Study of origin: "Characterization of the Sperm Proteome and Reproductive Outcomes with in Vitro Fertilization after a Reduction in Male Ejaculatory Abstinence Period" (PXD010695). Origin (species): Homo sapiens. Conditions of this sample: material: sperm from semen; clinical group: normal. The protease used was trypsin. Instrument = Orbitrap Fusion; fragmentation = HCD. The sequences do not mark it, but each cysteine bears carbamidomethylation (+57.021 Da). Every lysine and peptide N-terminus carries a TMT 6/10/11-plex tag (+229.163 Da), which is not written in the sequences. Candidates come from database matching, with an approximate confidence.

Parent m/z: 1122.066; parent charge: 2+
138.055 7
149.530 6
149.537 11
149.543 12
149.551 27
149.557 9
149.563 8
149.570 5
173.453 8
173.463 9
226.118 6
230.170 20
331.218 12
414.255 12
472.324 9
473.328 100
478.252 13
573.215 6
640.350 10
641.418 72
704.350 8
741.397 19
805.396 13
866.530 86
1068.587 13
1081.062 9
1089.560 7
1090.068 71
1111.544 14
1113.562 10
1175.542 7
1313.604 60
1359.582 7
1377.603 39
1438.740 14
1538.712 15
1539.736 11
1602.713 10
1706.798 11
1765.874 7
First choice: TM[Oxidation]PETPTGDSDPQPAPK - 99%
Formula: C90[13C]8H157N21[15N]2O34S | Calculated mass: 2242.1193 Da | Intensity explained: 83% | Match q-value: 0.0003 | Source protein: Sperm protein associated with the nucleus on the X chromosome B1 (SPANXB1, Q9NS25) | Species: Homo sapiens | Observed mass: 2242.117 Da
Fragment assignments:
- 473.328: y2+
- 641.418: y4+
- 866.530: y6+
- 1068.587: y8+
- 1438.740: y12+
- 1765.874: y15+
- 331.218: b1+
- 478.252: b2+
- 704.350: b4+
- 805.396: b5+
- 1175.542: b9+
- 1377.603: b11+
- 1602.713: b13+
- 414.255: b2-CH4SO+
- 640.350: b4-CH4SO+
- 741.397: b5-CH4SO+
- 1111.544: b9-CH4SO+
- 1313.604: b11-CH4SO+
- 1359.582: b11-H2O+
- 1538.712: b13-CH4SO+
- 1706.798: b15-CH4SO+
- 1090.068: precursor-CH4SO++
- 1113.562: precursor-NH3++
- 226.118: int. PQ
- 573.215: int. PTGDSD
- 230.170: intact tag